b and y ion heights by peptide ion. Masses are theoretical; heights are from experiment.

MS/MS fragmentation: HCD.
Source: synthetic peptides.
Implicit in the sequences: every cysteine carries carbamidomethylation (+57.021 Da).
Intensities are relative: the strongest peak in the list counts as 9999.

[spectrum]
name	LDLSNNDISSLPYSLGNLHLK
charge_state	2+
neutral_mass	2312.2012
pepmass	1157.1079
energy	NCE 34
peak_mz & Abund & label \\
1141.636 & 9999 & y(10)+ \\
1428.785 & 3112 & y(13)+ \\
681.404 & 3027 & y(6)+ \\
147.113 & 2790 & y(1)+ \\
229.118 & 2629 & b(2)+ \\
260.197 & 1621 & y(2)+ \\
1541.869 & 1549 & y(14)+ \\
397.256 & 1374 & y(3)+ \\
772.347 & 1086 & b(7)+ \\

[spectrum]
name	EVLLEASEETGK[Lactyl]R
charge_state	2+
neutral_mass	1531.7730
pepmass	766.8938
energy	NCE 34
peak_mz & Abund & label \\
1078.501 & 9999 & y(9)+ \\
949.458 & 9340 & y(8)+ \\
229.118 & 7778 & b(2)+ \\
878.421 & 6850 & y(7)+ \\
1191.585 & 5341 & y(10)+ \\
175.119 & 4382 & y(1)+ \\
342.202 & 3278 & b(3)+ \\
791.389 & 2308 & y(6)+ \\
533.304 & 2261 & y(4)+ \\
1304.669 & 2109 & y(11)+ \\
662.347 & 1639 & y(5)+ \\
432.257 & 665 & y(3)+ \\
455.286 & 660 & b(4)+ \\
375.235 & 474 & y(2)+ \\
652.838 & 412 & y(11)++ \\

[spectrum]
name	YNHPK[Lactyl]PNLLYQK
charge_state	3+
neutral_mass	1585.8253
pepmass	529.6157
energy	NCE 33
peak_mz & Abund & label \\
712.341 & 9999 & b(5)+ \\
415.172 & 9950 & b(3)+ \\
438.235 & 9716 & y(3)+ \\
551.319 & 8193 & y(4)+ \\
875.499 & 6078 & y(7)+ \\
147.113 & 5663 & y(1)+ \\
923.437 & 5576 & b(7)+ \\
664.403 & 4648 & y(5)+ \\
778.446 & 4611 & y(6)+ \\
275.171 & 4211 & y(2)+ \\
1036.521 & 2534 & b(8)+ \\
356.674 & 2179 & b(5)++ \\
512.225 & 2109 & b(4)+ \\
518.764 & 1354 & b(8)++ \\
462.222 & 1080 & b(7)++ \\
278.114 & 727 & b(2)+ \\
1149.605 & 652 & b(9)+ \\
586.837 & 501 & y(9)++ \\
1172.667 & 424 & y(9)+ \\
332.705 & 338 & y(5)++ \\
809.394 & 264 & b(6)+ \\

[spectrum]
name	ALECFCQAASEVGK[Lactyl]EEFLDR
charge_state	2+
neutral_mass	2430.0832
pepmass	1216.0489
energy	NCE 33
peak_mz & Abund & label \\
1451.701 & 9999 & y(12)+ \\
1380.664 & 8471 & y(11)+ \\
1065.521 & 7782 & y(8)+ \\
175.119 & 7060 & y(1)+ \\
1522.738 & 5615 & y(13)+ \\
1164.589 & 5361 & y(9)+ \\
1293.632 & 3466 & y(10)+ \\
679.341 & 2983 & y(5)+ \\
550.298 & 2759 & y(4)+ \\
808.384 & 2629 & y(6)+ \\
403.230 & 2373 & y(3)+ \\
185.128 & 2127 & b(2)+ \\
1650.797 & 2125 & y(14)+ \\
314.171 & 1994 & b(3)+ \\
1008.500 & 1472 & y(7)+ \\
290.146 & 1357 & y(2)+ \\

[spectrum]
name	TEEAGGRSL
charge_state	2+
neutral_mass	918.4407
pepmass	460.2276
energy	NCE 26
peak_mz & Abund & label \\
689.358 & 9999 & y(7)+ \\
231.098 & 5497 & b(2)+ \\
560.315 & 4699 & y(6)+ \\
489.278 & 3701 & y(5)+ \\
360.140 & 1500 & b(3)+ \\
432.257 & 500 & y(4)+ \\
818.400 & 400 & y(8)+ \\
280.661 & 300 & y(6)++ \\
431.177 & 300 & b(4)+ \\
245.143 & 200 & y(5)++ \\
219.134 & 100 & y(2)+ \\
409.704 & 100 & y(8)++ \\

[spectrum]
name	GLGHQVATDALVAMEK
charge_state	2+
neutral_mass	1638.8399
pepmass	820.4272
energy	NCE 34
peak_mz & Abund & label \\
478.233 & 9999 & y(4)+ \\
1048.534 & 9594 & y(10)+ \\
1147.603 & 9125 & y(11)+ \\
1063.553 & 7958 & b(11)+ \\
493.252 & 7328 & b(5)+ \\
365.193 & 6249 & b(4)+ \\
407.196 & 6191 & y(3)+ \\
950.469 & 6191 & b(10)+ \\
592.320 & 5424 & b(6)+ \\
147.113 & 4733 & y(1)+ \\
1275.661 & 4633 & y(12)+ \\
577.301 & 3903 & y(5)+ \\
761.423 & 3730 & y(7)+ \\
977.497 & 3498 & y(9)+ \\
276.155 & 3442 & y(2)+ \\
475.738 & 2922 & b(10)++ \\
1162.621 & 2849 & b(12)+ \\
663.357 & 2707 & b(7)+ \\
706.864 & 2502 & y(13)++ \\
532.280 & 2329 & b(11)++ \\
1233.659 & 1961 & b(13)+ \\
690.385 & 1466 & y(6)+ \\
879.432 & 1456 & b(9)+ \\
764.405 & 1321 & b(8)+ \\
876.450 & 1187 & y(8)+ \\
440.220 & 1122 & b(9)++ \\
581.814 & 1069 & b(12)++ \\
1364.699 & 1025 & b(14)+ \\
228.134 & 925 & b(3)+ \\
735.375 & 853 & y(14)++ \\
171.113 & 819 & b(2)+ \\
574.305 & 791 & y(11)++ \\

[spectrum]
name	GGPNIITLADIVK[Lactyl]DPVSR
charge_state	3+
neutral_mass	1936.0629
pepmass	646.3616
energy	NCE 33
peak_mz & Abund & label \\
458.272 & 9999 & y(4)+ \\
773.415 & 6259 & y(6)+ \\
872.484 & 3728 & y(7)+ \\
573.299 & 3613 & y(5)+ \\
439.230 & 1426 & b(5)+ \\
952.510 & 1229 & b(10)+ \\
175.119 & 1170 & y(1)+ \\
552.314 & 998 & b(6)+ \\
212.103 & 888 & b(3)+ \\
1100.595 & 750 & y(9)+ \\
766.446 & 654 & b(8)+ \\
1171.632 & 651 & y(10)+ \\
326.146 & 548 & b(4)+ \\
985.568 & 502 & y(8)+ \\
653.362 & 447 & b(7)+ \\
387.211 & 446 & y(6)++ \\
1065.594 & 414 & b(11)+ \\
262.151 & 410 & y(2)+ \\
436.745 & 394 & y(7)++ \\
229.640 & 358 & y(4)++ \\
838.467 & 309 & b(16)++ \\
837.483 & 240 & b(9)+ \\
361.219 & 235 & y(3)+ \\
1284.716 & 119 & y(11)+ \\
115.050 & 87 & b(2)+ \\

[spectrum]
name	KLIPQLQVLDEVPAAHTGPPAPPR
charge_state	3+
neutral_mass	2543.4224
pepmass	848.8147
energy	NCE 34
peak_mz & Abund & label \\
1168.622 & 9999 & y(12)+ \\
691.389 & 4799 & y(7)+ \\
355.270 & 4499 & b(3)+ \\
792.436 & 4299 & y(8)+ \\
584.815 & 3300 & y(12)++ \\
634.367 & 3200 & y(6)+ \\
929.495 & 2199 & y(9)+ \\
369.224 & 2099 & y(3)+ \\
242.186 & 1100 & b(2)+ \\
1000.532 & 1100 & y(10)+ \\
1624.844 & 1100 & y(16)+ \\
1071.569 & 1000 & y(11)+ \\
1511.760 & 1000 & y(15)+ \\
465.251 & 900 & y(9)++ \\
1267.691 & 900 & y(13)+ \\
920.593 & 800 & b(8)+ \\
1277.746 & 800 & b(11)+ \\
175.119 & 700 & y(1)+ \\
537.314 & 700 & y(5)+ \\
1148.704 & 700 & b(10)+ \\
1396.733 & 700 & y(14)+ \\
1095.587 & 600 & y(21)++ \\
1376.815 & 600 & b(12)+ \\
1723.913 & 500 & y(17)+ \\
580.382 & 400 & b(5)+ \\
272.172 & 300 & y(2)+ \\
500.770 & 300 & y(10)++ \\
756.384 & 300 & y(15)++ \\
812.926 & 300 & y(16)++ \\
1033.677 & 300 & b(9)+ \\
317.687 & 200 & y(6)++ \\
440.262 & 200 & y(4)+ \\
536.288 & 200 & y(11)++ \\
926.489 & 200 & y(18)++ \\
1851.971 & 200 & y(18)+ \\
411.266 & 100 & b(7)++ \\
460.800 & 100 & b(8)++ \\
639.377 & 100 & b(11)++ \\
862.460 & 100 & y(17)++ \\
983.031 & 100 & y(19)++ \\
1615.942 & 100 & b(15)+ \\

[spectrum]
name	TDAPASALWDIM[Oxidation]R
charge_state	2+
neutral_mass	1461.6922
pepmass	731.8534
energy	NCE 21
peak_mz & Abund & label \\
588.298 & 9999 & y(10)++ \\
623.816 & 3501 & y(11)++ \\
736.345 & 2500 & y(5)+ \\
849.429 & 1800 & y(6)+ \\
1175.588 & 1700 & y(10)+ \\
550.265 & 1400 & y(4)+ \\
1007.498 & 1300 & y(8)+ \\
288.119 & 1200 & b(3)+ \\
727.362 & 1100 & b(8)+ \\
920.466 & 1100 & y(7)+ \\
217.082 & 900 & b(2)+ \\
614.278 & 800 & b(7)+ \\
456.209 & 600 & b(5)+ \\
1078.535 & 600 & y(9)+ \\
913.441 & 500 & b(9)+ \\
435.238 & 400 & y(3)+ \\
543.241 & 400 & b(6)+ \\
175.119 & 300 & y(1)+ \\
322.154 & 300 & y(2)+ \\
385.172 & 300 & b(4)+ \\
1028.468 & 100 & b(10)+ \\
1141.552 & 100 & b(11)+ \\
1246.625 & 100 & y(11)+ \\

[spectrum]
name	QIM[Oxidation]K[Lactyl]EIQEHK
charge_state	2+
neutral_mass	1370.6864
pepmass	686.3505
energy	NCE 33
peak_mz & Abund & label \\
147.113 & 9999 & y(1)+ \\
284.172 & 9516 & y(2)+ \\
983.516 & 9106 & y(7)+ \\
654.357 & 8681 & y(5)+ \\
783.400 & 7812 & y(6)+ \\
1130.551 & 5932 & y(8)+ \\
541.273 & 5859 & y(4)+ \\
389.185 & 5405 & b(3)+ \\
242.150 & 4545 & b(2)+ \\
413.214 & 3772 & y(3)+ \\
565.779 & 2834 & y(8)++ \\
613.298 & 1953 & b(9)++ \\
492.261 & 1257 & y(7)++ \\